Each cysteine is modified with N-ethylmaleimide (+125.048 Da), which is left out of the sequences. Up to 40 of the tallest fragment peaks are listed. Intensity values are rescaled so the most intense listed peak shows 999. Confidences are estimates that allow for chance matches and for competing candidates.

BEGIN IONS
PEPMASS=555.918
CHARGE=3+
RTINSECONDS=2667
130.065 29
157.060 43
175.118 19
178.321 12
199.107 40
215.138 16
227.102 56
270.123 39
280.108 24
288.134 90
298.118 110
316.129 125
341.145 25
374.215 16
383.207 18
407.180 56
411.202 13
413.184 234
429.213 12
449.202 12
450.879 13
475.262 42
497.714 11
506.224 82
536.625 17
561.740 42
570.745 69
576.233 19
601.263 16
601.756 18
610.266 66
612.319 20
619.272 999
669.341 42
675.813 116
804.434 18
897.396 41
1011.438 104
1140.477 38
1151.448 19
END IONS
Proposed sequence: EWIPENCGHTQAR (confidence 0.99)
Modifications: only the fixed ones
Calculated mass: 1664.7365 Da
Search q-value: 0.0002
Annotated peaks: [(175.12, "y(1)"), (199.11, "internal-PE-CO"), (227.10, "internal-PE"), (288.13, "a(2)"), (298.12, "b(2)-H2O"), (316.13, "b(2)"), (341.15, "internal-PEN"), (374.22, "y(3)"), (411.20, "b(3)-H2O"), (413.18, "y(10)(3+)"), (429.21, "b(3)"), (449.20, "y(7)(2+)"), (450.88, "y(11)(3+)"), (475.26, "y(4)"), (497.71, "y(8)-NH3(2+)"), (506.22, "y(8)(2+)"), (561.74, "y(9)-H2O(2+)"), (570.75, "y(9)(2+)"), (610.27, "y(10)-H2O(2+)"), (612.32, "y(5)"), (619.27, "y(10)(2+)"), (669.34, "y(6)"), (675.81, "y(11)(2+)"), (897.40, "y(7)"), (1011.44, "y(8)"), (1140.48, "y(9)")]

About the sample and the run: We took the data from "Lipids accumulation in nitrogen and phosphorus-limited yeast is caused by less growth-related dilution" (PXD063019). Species in the dataset: Yarrowia lipolytica and Rhodotorula toruloides. Sample conditions: strain: IFO0880; material: cells; method: label-free data-dependent acquisition, Orbitrap Fusion Lumos. Digestion of the proteins employed trypsin. The experiment used HCD for fragmentation.